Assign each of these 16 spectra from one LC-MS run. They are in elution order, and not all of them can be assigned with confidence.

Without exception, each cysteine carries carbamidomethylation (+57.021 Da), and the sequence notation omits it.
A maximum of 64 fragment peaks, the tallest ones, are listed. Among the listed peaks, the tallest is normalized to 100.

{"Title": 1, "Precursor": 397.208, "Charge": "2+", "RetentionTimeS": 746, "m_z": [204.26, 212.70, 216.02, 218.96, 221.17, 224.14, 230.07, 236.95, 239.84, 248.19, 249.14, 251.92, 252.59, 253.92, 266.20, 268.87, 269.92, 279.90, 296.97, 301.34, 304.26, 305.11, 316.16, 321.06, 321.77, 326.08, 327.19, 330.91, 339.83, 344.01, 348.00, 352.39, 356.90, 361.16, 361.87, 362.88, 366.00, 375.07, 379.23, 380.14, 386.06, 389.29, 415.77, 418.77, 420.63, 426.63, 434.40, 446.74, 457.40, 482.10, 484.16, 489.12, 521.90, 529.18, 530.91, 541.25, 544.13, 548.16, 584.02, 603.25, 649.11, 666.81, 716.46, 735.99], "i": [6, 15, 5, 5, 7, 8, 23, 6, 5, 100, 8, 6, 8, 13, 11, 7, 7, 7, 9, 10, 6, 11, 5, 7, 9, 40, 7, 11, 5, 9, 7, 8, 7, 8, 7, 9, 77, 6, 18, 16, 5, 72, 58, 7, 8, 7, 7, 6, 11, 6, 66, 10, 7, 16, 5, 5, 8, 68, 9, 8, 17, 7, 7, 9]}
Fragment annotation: nothing assigned
Peptide matches: unknown

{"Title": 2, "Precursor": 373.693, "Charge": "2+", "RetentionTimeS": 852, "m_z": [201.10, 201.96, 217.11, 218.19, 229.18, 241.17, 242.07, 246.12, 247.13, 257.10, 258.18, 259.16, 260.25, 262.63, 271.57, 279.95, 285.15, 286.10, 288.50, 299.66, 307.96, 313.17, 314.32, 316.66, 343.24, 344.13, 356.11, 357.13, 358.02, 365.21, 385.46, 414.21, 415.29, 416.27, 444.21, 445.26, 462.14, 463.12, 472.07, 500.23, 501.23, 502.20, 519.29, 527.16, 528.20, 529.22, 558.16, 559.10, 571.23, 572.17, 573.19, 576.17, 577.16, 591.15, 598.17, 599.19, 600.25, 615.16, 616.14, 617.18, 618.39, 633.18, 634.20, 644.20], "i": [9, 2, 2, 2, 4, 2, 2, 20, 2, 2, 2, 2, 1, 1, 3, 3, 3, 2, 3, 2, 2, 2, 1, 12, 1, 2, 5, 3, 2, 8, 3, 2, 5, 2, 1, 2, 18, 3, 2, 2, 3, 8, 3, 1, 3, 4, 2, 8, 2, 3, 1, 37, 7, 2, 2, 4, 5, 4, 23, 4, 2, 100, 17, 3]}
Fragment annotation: 246.12 (y2) | 462.14 (y4) | 576.17 (y5) | 633.18 (y6) | 285.15 (b3) | 501.23 (b5) | 572.17 (b6) | 615.16 (y6-H2O) | 616.14 (y6-NH3) | 257.10 (a3) | 463.12 (y4 M+1) | 573.19 (b6 M+1) | 577.16 (y5 M+1) | 617.18 (y6-NH3 M+1) | 634.20 (y6 M+1)
Peptide matches:
  LGNSEAR	0.80

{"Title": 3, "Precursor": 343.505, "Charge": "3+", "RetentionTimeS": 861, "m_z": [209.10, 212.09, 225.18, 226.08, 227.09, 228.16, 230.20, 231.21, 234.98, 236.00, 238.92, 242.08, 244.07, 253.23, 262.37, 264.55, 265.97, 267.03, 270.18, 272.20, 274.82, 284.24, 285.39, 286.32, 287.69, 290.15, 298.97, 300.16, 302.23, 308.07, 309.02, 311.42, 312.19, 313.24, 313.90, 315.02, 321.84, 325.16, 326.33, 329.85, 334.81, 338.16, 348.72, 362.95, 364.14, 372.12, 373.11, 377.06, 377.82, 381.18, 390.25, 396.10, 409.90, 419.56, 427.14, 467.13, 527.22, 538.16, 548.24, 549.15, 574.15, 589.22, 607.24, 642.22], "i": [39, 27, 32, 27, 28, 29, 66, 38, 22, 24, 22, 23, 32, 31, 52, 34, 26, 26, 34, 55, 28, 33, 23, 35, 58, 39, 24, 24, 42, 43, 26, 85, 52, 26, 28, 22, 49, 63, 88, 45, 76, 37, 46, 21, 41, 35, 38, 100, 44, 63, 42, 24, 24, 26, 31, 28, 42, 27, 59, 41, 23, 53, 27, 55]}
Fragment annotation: nothing assigned
Peptide matches: no peptide assigned

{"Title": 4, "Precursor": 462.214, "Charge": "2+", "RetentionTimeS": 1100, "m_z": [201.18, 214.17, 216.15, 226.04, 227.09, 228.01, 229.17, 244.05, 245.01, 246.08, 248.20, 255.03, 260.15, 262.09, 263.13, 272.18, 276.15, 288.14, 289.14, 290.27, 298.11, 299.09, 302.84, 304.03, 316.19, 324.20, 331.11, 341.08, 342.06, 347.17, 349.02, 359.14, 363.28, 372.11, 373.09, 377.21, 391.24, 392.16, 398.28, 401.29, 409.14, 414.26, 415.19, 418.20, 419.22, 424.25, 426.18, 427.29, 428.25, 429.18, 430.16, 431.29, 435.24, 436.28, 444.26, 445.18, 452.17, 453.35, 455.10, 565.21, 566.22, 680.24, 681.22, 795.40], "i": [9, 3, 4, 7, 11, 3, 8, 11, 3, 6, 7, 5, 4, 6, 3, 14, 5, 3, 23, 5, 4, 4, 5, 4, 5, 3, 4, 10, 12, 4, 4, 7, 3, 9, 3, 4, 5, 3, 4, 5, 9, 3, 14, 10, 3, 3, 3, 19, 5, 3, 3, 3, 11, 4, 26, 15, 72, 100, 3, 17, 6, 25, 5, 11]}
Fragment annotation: 289.14 (y2) | 452.17 (y3) | 565.21 (y4) | 680.24 (y5) | 795.40 (y6) | 244.05 (b2) | 359.14 (b3) | 272.18 (y2-NH3) | 435.24 (y3-NH3) | 226.04 (b2-H2O) | 227.09 (b2-NH3) | 341.08 (b3-H2O) | 342.06 (b3-NH3) | 455.10 (b4-NH3) | 216.15 (a2) | 331.11 (a3) | 453.35 (prec-H2O++) | 436.28 (y3-NH3 M+1) | 566.22 (y4 M+1) | 681.22 (y5 M+1)
Peptide matches:
  QDDIYNR	0.80

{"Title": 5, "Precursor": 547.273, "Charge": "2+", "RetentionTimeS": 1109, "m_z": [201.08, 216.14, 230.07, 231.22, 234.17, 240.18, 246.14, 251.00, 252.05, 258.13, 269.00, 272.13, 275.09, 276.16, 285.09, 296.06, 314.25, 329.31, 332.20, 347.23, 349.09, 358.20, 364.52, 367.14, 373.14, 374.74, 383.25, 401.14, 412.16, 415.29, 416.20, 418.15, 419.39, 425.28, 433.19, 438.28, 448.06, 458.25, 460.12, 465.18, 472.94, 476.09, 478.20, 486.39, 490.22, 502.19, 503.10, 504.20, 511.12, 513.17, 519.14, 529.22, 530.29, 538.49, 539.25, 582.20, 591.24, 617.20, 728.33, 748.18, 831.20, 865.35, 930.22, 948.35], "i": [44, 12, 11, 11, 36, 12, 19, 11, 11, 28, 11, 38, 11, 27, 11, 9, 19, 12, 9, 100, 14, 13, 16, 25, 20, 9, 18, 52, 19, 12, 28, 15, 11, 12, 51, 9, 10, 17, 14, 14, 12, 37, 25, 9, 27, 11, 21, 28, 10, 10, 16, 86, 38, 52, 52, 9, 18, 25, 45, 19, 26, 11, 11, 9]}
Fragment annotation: nothing assigned
Peptide matches: no peptide assigned

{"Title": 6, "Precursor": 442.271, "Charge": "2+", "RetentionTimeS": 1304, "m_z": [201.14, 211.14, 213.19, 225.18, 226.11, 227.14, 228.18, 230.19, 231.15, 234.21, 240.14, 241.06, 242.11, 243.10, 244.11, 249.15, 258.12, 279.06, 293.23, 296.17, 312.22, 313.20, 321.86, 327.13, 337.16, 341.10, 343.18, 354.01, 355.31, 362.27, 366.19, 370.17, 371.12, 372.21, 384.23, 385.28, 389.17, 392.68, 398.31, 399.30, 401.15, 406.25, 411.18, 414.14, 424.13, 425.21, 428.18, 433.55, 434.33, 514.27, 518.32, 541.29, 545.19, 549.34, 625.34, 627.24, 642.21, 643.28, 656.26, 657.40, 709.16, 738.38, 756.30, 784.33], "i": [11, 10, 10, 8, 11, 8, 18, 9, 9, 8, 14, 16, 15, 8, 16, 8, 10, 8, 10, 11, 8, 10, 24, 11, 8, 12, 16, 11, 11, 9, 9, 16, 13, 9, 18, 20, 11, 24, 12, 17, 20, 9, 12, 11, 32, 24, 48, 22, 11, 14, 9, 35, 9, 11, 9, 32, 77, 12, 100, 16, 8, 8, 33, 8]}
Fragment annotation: 428.18 (y4) | 541.29 (y5) | 656.26 (y6) | 784.33 (y7) | 392.68 (y7++) | 228.18 (b2) | 343.18 (b3) | 411.18 (y4-NH3) | 211.14 (b2-NH3) | 657.40 (y6 M+1)
Peptide matches:
  VKDLPGVR	0.80

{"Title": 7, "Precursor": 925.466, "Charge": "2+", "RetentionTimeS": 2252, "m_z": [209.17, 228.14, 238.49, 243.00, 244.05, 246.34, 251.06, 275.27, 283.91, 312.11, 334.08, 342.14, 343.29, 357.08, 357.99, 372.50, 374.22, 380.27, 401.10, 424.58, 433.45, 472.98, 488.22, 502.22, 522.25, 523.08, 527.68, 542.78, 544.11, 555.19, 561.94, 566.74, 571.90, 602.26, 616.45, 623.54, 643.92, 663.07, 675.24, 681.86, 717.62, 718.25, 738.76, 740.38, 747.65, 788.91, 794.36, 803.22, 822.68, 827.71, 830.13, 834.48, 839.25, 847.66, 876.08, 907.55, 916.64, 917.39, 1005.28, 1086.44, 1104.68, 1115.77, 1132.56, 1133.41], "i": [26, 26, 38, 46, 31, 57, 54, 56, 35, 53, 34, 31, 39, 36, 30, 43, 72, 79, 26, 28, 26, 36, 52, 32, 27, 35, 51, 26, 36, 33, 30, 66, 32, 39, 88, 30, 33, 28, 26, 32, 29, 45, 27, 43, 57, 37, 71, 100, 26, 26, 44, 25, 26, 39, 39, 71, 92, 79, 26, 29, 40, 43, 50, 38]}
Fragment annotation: nothing assigned
Peptide matches: no peptide assigned

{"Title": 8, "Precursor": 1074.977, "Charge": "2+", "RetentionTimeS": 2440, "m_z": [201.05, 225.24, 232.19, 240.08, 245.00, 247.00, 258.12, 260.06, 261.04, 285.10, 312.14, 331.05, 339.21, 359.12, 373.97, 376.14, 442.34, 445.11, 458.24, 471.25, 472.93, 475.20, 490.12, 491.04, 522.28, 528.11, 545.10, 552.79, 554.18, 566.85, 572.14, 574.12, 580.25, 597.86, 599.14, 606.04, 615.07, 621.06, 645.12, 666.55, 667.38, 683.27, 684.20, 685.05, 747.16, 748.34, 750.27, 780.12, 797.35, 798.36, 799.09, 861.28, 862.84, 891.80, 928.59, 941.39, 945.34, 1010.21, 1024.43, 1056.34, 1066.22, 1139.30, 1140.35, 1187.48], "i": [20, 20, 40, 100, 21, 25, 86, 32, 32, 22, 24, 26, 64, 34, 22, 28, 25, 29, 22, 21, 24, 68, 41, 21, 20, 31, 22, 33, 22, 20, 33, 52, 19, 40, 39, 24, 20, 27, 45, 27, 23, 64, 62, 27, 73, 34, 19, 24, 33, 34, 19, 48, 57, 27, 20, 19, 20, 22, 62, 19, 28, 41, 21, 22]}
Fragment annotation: 232.19 (y2) | 475.20 (y4) | 574.12 (y5) | 645.12 (y6) | 861.28 (y8) | 1024.43 (y9) | 1139.30 (y10) | 258.12 (b3) | 780.12 (b7) | 1010.21 (b9) | 240.08 (b3-H2O) | 339.21 (b4-H2O) | 599.14 (b6-H2O) | 1066.22 (prec-H2O++) | 1140.35 (y10 M+1)
Peptide matches:
  GVTVMEYETDYSEAVNEGR	0.99
Intensity explained: 35%; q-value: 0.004; Order not fixed by the main ion series: G1-T3, V4-Y7, E8-T9, S12-E13, N16-E17, G18-R19

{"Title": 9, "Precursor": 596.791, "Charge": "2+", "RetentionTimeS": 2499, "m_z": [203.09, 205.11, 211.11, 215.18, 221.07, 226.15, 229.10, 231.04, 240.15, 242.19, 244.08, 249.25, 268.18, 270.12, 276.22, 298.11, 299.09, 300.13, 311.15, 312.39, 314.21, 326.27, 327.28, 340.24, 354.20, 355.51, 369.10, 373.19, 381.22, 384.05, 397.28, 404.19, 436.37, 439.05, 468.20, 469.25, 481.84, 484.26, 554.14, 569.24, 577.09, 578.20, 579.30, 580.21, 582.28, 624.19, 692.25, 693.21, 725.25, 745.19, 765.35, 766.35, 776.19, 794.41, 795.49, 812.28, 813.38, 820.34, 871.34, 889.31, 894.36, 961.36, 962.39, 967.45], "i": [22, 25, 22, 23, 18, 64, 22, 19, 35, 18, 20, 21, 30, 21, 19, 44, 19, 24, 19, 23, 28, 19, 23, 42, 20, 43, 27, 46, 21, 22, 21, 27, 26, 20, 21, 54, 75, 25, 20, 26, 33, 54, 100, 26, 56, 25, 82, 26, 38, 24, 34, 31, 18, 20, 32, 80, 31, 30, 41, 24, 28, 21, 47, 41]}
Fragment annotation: nothing assigned
Peptide matches: unknown

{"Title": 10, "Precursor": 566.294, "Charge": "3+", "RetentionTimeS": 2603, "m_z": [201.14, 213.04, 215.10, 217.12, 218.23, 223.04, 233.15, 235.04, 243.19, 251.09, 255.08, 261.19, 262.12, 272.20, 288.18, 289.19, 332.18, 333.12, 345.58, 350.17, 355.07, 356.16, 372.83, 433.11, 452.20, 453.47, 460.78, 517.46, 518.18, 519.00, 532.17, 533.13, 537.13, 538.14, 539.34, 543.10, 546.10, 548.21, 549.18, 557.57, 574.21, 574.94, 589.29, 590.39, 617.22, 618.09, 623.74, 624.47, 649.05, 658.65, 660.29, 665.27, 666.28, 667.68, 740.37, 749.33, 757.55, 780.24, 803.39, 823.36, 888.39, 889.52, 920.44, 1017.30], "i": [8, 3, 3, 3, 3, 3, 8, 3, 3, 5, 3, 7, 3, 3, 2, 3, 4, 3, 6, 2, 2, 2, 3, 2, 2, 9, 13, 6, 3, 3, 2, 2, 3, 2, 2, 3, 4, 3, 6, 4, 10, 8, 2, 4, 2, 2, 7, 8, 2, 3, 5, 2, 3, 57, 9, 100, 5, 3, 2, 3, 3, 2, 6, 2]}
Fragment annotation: 272.20 (y2) | 453.47 (y7++) | 667.68 (y11++) | 749.33 (y12++) | 201.14 (b2) | 433.11 (b4-H2O) | 740.37 (y12-NH3++ or y12-H2O++)
Peptide matches:
  SLYSVLESERFNPR	0.98
Intensity explained: 46%; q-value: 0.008; Order not fixed by the main ion series: S1-L2, S4-E7, S8-N12, P13-R14

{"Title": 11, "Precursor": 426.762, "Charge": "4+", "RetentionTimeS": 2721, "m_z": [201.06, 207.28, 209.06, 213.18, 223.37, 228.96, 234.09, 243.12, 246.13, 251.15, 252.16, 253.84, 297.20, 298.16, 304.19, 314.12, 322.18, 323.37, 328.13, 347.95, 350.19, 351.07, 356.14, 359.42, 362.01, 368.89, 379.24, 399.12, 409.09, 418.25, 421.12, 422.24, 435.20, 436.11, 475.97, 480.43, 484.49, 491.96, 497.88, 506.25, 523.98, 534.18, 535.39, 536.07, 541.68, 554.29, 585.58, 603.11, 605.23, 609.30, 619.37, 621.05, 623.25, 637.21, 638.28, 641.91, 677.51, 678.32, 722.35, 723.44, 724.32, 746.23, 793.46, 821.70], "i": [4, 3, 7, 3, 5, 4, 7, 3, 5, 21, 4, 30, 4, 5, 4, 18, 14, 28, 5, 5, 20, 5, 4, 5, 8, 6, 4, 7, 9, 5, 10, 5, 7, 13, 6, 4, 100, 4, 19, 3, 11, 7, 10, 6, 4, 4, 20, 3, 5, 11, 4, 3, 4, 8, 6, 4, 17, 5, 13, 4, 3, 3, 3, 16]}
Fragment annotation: nothing assigned
Peptide matches: no confident match

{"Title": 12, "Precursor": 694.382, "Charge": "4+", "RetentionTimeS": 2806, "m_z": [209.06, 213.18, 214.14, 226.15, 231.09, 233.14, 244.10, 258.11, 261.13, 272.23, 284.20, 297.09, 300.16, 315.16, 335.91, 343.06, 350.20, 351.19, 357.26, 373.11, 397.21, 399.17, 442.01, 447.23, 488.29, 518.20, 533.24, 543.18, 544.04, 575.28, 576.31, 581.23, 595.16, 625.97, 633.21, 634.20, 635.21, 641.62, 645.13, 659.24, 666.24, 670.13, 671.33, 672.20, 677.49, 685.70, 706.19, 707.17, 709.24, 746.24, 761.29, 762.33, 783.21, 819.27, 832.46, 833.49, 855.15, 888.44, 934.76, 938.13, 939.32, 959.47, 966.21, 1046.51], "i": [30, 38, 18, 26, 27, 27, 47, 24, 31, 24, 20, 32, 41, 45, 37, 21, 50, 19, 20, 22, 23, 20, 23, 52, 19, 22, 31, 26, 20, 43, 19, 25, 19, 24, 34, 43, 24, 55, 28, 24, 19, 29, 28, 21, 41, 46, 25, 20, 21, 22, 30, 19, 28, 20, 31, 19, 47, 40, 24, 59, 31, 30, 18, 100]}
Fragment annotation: 261.13 (y2) | 447.23 (y3) | 633.21 (y5) | 746.24 (y6) | 938.13 (y16++) | 625.97 (y16+++) | 855.15 (y22+++) | 213.18 (b2) | 350.20 (b3)
Peptide matches:
  VIHALTKHPLTDKGIEQFLADWNK	0.85
Intensity explained: 18%; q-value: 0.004; Order not fixed by the main ion series: V1-I2, A4-H8, P9-F18, A20-D21, N23-K24

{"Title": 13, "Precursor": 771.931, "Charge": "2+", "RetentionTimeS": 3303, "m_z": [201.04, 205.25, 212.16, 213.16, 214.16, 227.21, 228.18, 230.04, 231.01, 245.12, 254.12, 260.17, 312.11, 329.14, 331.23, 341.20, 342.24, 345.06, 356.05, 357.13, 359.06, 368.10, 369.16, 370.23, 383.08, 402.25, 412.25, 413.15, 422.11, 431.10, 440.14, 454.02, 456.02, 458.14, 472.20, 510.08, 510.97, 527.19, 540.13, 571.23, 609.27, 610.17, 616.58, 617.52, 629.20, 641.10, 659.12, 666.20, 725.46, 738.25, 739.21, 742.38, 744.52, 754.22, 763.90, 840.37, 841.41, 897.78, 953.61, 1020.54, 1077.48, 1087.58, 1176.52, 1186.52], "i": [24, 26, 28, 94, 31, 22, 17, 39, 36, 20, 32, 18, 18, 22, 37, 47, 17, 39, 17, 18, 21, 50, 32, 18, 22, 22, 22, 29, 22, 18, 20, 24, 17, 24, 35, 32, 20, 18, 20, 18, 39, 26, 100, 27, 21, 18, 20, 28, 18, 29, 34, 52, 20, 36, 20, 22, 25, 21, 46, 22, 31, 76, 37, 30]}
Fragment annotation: nothing assigned
Peptide matches: no confident match

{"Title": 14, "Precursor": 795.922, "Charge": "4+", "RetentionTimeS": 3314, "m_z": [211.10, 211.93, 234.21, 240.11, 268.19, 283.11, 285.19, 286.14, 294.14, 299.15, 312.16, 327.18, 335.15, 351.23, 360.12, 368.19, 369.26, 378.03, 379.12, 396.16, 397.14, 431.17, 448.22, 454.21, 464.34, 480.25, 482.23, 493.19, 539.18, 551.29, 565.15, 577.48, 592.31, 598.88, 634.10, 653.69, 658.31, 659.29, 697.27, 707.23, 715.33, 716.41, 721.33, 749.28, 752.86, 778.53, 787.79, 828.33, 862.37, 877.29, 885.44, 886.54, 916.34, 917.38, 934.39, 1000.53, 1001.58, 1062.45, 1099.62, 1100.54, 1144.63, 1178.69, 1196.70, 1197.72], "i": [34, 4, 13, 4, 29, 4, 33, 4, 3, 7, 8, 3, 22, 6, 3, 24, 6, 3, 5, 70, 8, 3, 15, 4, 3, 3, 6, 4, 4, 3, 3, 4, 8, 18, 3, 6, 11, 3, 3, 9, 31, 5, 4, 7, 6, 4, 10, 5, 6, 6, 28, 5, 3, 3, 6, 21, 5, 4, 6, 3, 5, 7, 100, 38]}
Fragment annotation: nothing assigned
Peptide matches: none found

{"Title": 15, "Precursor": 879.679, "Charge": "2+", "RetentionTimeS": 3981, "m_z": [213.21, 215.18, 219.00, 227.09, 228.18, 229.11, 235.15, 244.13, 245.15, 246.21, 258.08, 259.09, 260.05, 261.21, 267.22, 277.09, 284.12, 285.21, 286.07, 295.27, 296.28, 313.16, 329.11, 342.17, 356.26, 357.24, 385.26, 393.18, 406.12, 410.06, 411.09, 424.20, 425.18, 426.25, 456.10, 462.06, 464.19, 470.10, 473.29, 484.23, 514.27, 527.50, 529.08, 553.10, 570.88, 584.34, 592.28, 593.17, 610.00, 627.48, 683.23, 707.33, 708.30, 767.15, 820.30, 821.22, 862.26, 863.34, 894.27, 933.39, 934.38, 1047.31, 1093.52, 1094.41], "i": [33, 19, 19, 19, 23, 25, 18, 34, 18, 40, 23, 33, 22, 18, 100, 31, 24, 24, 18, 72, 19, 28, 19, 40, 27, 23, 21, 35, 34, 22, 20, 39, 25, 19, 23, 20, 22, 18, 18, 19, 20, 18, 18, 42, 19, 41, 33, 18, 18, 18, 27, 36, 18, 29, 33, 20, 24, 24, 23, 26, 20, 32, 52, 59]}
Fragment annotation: nothing assigned
Peptide matches: none found

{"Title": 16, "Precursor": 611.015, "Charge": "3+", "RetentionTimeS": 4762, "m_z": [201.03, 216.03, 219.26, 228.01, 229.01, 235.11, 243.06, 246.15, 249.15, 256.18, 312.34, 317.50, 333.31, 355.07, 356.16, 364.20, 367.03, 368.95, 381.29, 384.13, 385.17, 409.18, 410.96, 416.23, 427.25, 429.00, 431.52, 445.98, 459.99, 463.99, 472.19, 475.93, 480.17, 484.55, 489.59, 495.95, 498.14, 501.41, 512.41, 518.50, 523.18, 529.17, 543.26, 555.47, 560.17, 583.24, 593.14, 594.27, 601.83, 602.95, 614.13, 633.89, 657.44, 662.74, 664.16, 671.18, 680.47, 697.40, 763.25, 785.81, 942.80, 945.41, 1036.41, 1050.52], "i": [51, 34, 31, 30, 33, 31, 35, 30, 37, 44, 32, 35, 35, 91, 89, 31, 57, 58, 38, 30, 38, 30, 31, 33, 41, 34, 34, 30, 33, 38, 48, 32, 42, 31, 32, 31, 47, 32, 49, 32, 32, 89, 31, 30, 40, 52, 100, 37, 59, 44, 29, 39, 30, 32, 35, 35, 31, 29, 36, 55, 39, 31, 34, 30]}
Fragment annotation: nothing assigned
Peptide matches: unassigned

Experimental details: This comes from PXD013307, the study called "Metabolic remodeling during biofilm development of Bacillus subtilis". Organism of origin: Bacillus subtilis subsp. subtilis NCIB 3610 = ATCC 6051 = DSM 10. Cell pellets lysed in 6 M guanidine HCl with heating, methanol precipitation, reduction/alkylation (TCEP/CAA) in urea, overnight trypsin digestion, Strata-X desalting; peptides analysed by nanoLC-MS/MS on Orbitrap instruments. Recorded for this sample: strain: NCIB 3610; material: pellicle biofilm cells; time: 32 h. Digestion: trypsin. Fragmentation type: HCD. Fragments were measured at unit resolution, so match them within 0.5 m/z.